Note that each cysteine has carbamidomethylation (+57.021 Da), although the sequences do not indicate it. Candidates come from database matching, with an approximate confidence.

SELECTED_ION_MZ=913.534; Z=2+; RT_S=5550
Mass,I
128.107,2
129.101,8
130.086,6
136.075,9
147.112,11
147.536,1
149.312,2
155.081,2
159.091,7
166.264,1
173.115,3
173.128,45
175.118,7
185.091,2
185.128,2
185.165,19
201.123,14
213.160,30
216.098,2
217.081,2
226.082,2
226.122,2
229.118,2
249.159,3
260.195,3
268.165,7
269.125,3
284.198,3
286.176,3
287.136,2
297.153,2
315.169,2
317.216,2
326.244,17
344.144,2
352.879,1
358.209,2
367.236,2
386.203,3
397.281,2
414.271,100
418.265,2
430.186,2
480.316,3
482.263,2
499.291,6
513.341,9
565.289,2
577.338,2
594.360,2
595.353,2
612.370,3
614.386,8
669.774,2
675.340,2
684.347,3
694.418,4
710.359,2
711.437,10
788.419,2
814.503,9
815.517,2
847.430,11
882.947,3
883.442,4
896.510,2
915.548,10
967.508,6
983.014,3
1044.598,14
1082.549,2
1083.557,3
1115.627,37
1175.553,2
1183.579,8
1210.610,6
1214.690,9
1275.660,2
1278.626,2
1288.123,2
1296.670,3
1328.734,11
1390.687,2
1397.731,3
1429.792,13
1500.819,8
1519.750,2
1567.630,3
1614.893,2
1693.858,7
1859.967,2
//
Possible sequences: {"IVLATNVAETSLTVPGIK": "secure, 99%"}
From protein: ATP-dependent RNA helicase HrpA (hrpA, P43329)
Protein's organism: Escherichia coli
Measured neutral mass: 1825.053 Da
Explained peaks:
- y1-H2O, 129.101
- y1-NH3, 130.086
- y1, 147.112
- int. PG, 155.081
- int. SL-CO, 173.128
- int. LA, 185.128
- a2, 185.165
- int. SL, 201.123
- b2, 213.160
- int. TN, 216.098
- y2, 260.195
- int. PGI, 268.165
- int. ATN-H2O, 269.125
- int. VLA, 284.198
- int. LAT, 286.176
- int. ATN, 287.136
- y3, 317.216
- b3, 326.244
- int. VPGI, 367.236
- int. ATNV, 386.203
- b4, 397.281
- y4, 414.271
- b5-H2O, 480.316
- y5, 513.341
- b6-H2O, 594.360
- b6-NH3, 595.353
- b6, 612.370
- y6, 614.386
- b7-NH3, 694.418
- b7, 711.437
- y8, 814.503
- y9, 915.548
- y10, 1044.598
- y11, 1115.627
- y12, 1214.690
- y13, 1328.734
- y14, 1429.792
- y15, 1500.819

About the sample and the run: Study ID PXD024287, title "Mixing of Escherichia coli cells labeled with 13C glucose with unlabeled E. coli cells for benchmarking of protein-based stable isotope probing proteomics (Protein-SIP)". Sample species: Escherichia coli. The digest was prepared with trypsin. Measured on Q Exactive Plus (HCD).